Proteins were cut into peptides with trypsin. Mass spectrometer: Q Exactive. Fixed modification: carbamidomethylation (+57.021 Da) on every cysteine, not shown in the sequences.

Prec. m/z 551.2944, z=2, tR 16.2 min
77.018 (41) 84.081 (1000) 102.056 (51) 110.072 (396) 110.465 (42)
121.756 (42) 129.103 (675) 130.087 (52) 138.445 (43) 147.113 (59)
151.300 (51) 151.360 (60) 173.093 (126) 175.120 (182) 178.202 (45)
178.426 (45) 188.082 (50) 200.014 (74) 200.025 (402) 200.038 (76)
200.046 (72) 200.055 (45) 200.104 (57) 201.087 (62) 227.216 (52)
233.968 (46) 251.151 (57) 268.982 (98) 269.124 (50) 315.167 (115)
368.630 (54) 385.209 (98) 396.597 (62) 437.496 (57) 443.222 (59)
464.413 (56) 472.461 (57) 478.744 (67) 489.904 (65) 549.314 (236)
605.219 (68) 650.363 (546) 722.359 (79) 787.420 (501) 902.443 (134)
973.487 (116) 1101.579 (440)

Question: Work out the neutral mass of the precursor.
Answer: With 1.00728 as the proton mass, (m/z − 1.00728) × 2 = 1100.574 Da.

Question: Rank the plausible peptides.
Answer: KADHTFVQR
Confidence: high
Alternatives: n/a

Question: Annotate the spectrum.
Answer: Imm-K-NH3 = 84.081; y5 = 650.363; y6 = 787.420; prec = 1101.579; Imm-H = 110.072; y4 = 549.314; y1 = 175.120; y7 = 902.443; y8 = 973.487; b3 = 315.167; y6-H2O++ = 385.209

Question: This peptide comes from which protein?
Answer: Methyltransferase domain protein (TPHV1_20091, A0A0B7GSH8, Treponema phagedenis), residues 225 to 233 (shared; other genes: 1).

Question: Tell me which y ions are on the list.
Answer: y1, y4, y5, y6, y7 and y8.

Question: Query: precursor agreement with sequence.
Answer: +1.4 ppm, based on a calculated m/z of 551.2936.